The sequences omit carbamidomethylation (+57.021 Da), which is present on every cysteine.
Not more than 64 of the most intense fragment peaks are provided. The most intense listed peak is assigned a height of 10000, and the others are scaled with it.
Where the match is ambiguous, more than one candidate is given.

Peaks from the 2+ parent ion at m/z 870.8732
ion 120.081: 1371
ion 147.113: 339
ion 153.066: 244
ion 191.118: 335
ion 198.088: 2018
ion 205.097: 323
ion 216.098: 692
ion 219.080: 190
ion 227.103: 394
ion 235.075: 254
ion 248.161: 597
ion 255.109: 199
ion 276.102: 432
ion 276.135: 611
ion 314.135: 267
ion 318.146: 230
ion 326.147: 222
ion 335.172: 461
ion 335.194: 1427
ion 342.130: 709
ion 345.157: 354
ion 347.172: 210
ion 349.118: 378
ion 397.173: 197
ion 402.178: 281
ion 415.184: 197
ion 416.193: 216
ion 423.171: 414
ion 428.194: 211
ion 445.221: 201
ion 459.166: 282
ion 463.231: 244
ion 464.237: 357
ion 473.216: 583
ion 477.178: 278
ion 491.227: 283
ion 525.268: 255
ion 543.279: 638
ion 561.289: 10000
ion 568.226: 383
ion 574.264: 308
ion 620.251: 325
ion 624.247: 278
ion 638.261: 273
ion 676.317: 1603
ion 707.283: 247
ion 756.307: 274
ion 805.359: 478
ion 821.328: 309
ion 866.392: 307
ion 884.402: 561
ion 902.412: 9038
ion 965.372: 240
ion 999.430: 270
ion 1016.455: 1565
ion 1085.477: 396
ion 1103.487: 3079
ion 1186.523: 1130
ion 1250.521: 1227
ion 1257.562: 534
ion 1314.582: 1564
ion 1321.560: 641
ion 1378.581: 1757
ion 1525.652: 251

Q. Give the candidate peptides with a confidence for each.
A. GSAFGAM[+15.9949]SNPEDPESTK, high, 99%

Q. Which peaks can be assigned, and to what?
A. {"561.289": "y5", "902.412": "y8", "1103.487": "y10", "198.088": "b3-H2O", "1378.581": "y13", "676.317": "y6", "1016.455": "y9", "1314.582": "y13-CH4SO", "335.194": "y3", "120.081": "Imm-F", "1250.521": "y11", "1186.523": "y11-CH4SO", "342.130": "internal PED", "216.098": "b3", "1321.560": "y12", "543.279": "y5-H2O", "276.135": "internal AFG", "248.161": "y2", "473.216": "b6-H2O", "884.402": "y8-H2O", "1257.562": "y12-CH4SO", "805.359": "y7", "276.102": "internal GAM[+15.9949]", "423.171": "internal FGAM[+15.9949]", "1085.477": "y10-H2O", "227.103": "internal PE", "568.226": "internal PEDPE", "349.118": "internal M[+15.9949]SN", "464.237": "y4", "345.157": "b4-H2O", "147.113": "y1", "620.251": "b7-H2O", "205.097": "internal FG", "821.328": "b9-H2O", "574.264": "b7-CH4SO", "491.227": "b6", "402.178": "b5-H2O", "638.261": "b7", "999.430": "y9-NH3", "314.135": "internal PES", "235.075": "internal M[+15.9949]S", "1525.652": "y14", "707.283": "b8-H2O", "463.231": "a6", "347.172": "internal AFGA", "415.184": "internal PEST", "219.080": "internal AM[+15.9949]"}

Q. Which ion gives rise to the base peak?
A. At m/z 561.289: y5, corresponding to the last 5 residues (PESTK), charge 1+.